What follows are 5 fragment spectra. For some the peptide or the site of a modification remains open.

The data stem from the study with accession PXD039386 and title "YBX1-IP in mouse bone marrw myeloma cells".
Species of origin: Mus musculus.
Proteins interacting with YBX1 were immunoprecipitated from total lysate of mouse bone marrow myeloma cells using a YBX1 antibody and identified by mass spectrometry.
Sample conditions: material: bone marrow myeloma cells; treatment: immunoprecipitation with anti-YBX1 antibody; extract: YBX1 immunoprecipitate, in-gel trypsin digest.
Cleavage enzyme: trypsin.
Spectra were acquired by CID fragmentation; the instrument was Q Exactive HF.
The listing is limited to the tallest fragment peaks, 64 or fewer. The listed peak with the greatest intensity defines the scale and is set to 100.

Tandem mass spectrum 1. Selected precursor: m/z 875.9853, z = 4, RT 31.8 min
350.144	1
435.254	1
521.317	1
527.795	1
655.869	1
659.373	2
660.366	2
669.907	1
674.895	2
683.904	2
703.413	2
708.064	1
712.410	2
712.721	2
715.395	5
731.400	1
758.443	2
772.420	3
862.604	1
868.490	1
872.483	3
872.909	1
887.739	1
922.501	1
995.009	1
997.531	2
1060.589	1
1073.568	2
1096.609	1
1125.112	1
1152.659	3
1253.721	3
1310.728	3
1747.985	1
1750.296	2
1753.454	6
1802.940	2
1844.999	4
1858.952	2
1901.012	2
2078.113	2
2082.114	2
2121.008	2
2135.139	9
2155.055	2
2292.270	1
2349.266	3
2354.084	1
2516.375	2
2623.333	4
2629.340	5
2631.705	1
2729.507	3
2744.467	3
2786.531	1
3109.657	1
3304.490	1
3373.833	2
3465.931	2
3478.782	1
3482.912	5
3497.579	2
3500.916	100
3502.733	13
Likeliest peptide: KK(cam)TDELPQLVTLPHPNLHGPEILDVPSTVQK (0.10) / K(cam)KTDELPQLVTLPHPNLHGPEILDVPSTVQK (0.05) / (cam)-KKTDELPQLVTLPHPNLHGPEILDVPSTVQK (0.05) / KKTDE(cam)LPQLVTLPHPNLHGPEILDVPSTVQK (0.05)
Positional isomers that this scan does not fully resolve.
What each peak is for the first candidate:
* 655.869 = b11++
* 659.373 = y6+
* 703.413 = b12-H2O++
* 712.410 = b12++
* 758.443 = y7+
* 772.420 = b6+
* 922.501 = y17++
* 997.531 = b8+
* 1310.728 = b11+
* 2078.113 = y19+
* 2729.507 = y25+
* 3109.657 = b28-H2O+
* 3500.916 = precursor+

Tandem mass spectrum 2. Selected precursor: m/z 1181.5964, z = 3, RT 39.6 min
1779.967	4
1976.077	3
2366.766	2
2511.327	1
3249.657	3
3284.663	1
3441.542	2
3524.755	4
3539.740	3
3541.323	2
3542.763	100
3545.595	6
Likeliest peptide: EEGPYEVEVTYDGVPVPGSPFPLEAVAPTK(cam)PSK (0.20) / EEGPYEVEVTYDGVPVPGSPFPLE(cam)AVAPTKPSK (0.10)
Positional isomers that this scan does not fully resolve.
What each peak is for the first candidate:
* 1779.967 = y17+
* 1976.077 = y19+
* 2511.327 = y24+
* 3284.663 = y31+
* 3542.763 = precursor+

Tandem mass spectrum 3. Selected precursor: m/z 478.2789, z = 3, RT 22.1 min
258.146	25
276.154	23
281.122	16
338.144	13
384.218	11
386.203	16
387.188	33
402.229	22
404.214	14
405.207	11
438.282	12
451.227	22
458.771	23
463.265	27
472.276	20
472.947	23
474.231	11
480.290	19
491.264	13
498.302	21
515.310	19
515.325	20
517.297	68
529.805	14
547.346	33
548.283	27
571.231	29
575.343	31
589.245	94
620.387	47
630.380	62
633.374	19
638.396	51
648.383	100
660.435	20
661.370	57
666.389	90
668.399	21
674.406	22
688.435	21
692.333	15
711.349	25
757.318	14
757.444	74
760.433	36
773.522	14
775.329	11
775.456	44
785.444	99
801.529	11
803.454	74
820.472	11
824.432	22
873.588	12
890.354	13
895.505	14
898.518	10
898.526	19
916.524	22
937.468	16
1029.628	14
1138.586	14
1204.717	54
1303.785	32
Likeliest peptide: EVIRPAHILQEK (0.99)
Error: -3.4 ppm
Share of listed intensity explained: 53%
Bond coverage: 8 of 11
Cleavage: one end was not made by the enzyme
What each peak is:
* 258.146 = y2-H2O+
* 276.154 = y2+
* 384.218 = y6++
* 386.203 = y3-H2O+
* 387.188 = y3-NH3+
* 402.229 = b7++
* 404.214 = y3+
* 438.282 = int. IRPA
* 458.771 = b8++
* 472.276 = precursor-H2O+++
* 480.290 = b4-H2O+
* 498.302 = b4+
* 515.310 = b9++
* 517.297 = y4+
* 630.380 = y5+
* 638.396 = a6+
* 648.383 = b6-H2O+
* 666.389 = b6+
* 775.456 = a7+
* 785.444 = b7-H2O+
* 803.454 = b7+
* 820.472 = y7-H2O+
* 898.526 = b8-H2O+
* 916.524 = b8+
* 1029.628 = b9+
* 1204.717 = y10+
* 1303.785 = y11+

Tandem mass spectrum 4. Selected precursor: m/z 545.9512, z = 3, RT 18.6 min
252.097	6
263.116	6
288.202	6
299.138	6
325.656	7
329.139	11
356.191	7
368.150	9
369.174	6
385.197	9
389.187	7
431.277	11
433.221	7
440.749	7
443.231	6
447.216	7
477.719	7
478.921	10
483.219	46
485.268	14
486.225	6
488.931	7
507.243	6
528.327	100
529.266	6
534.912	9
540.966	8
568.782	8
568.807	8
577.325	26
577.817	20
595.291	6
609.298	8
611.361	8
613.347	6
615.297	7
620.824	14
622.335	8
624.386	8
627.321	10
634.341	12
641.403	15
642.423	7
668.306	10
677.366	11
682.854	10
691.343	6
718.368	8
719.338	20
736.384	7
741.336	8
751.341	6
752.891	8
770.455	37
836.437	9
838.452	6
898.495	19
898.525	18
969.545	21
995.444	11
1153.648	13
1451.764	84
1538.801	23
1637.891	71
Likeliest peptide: PSPSNPSAQELPQKR (0.99)
Error: -3.6 ppm
Share of listed intensity explained: 49%
Bond coverage: 10 of 14
Cleavage: one end was not made by the enzyme
What each peak is:
* 299.138 = int. PSN
* 369.174 = b4+
* 431.277 = y3+
* 440.749 = y7-H2O++
* 483.219 = b5+
* 528.327 = y4+
* 568.807 = y10-NH3++
* 577.325 = y10++
* 624.386 = y5-NH3+
* 634.341 = y11++
* 641.403 = y5+
* 770.455 = y6+
* 898.525 = y7+
* 969.545 = y8+
* 995.444 = b10+
* 1153.648 = y10+
* 1451.764 = y13+
* 1538.801 = y14+

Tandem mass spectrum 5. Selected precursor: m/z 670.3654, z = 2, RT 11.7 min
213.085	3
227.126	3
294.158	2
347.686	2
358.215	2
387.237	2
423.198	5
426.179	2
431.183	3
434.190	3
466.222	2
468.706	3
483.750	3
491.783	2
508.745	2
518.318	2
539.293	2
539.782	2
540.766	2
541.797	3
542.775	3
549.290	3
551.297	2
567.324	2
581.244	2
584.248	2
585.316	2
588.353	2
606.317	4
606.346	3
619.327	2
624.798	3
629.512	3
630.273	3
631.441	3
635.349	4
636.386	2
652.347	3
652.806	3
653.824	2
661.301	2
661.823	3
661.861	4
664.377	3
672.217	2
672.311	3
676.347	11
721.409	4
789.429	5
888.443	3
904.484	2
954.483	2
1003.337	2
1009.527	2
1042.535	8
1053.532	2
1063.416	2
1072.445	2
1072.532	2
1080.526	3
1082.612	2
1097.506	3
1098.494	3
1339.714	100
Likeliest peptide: KEVH(cam)LGAC(cam)GALK (0.70)
What each peak is:
* 483.750 = y9-NH3++
* 540.766 = b10++
* 541.797 = y10++
* 551.297 = b4+
* 606.317 = y11++
* 619.327 = y6+
* 636.386 = a5+
* 664.377 = b5+
* 676.347 = y7+
* 721.409 = b6+
* 789.429 = y8+
* 1080.526 = b10+
* 1339.714 = precursor+